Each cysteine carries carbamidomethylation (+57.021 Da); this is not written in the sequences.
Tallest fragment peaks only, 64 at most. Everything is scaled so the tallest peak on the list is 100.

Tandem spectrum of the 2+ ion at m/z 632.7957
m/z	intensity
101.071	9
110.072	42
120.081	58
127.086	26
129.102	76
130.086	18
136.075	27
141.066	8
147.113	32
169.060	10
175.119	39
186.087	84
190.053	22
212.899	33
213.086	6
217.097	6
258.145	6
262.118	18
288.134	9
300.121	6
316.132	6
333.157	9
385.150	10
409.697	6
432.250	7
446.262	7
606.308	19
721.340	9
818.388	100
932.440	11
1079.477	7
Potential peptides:
  ANFNPDSSGVEK (0.99)
Mods: none
Calculated mass: 1263.5731 Da
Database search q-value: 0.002
Source protein: Thiaminase-2/PQQC domain-containing protein (DPMN_120803, A0A9D4GP05)
Protein positions: 188-199
Observed mass: 1263.577 Da
Peak annotations:
101.071	9	unassigned
110.072	42	unassigned
120.081	58	immonium F
127.086	26	unassigned
129.102	76	y1-H2O
130.086	18	y1-NH3
136.075	27	unassigned
141.066	8	unassigned
147.113	32	y1
169.060	10	b2-NH3
175.119	39	unassigned
186.087	84	b2
190.053	22	unassigned
212.899	33	unassigned
213.086	6	int(PD)
217.097	6	unassigned
258.145	6	y2-H2O
262.118	18	int(NF)
288.134	9	unassigned
300.121	6	int(PDS)
316.132	6	b3-NH3
333.157	9	b3
385.150	10	unassigned
409.697	6	y8(2+)
432.250	7	y4
446.262	7	unassigned
606.308	19	y6
721.340	9	y7
818.388	100	y8
932.440	11	y9
1079.477	7	unassigned

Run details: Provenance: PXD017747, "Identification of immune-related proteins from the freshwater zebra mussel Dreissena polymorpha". This one is from Dreissena polymorpha. Digestion of the proteins employed trypsin. The data come from Q Exactive HF.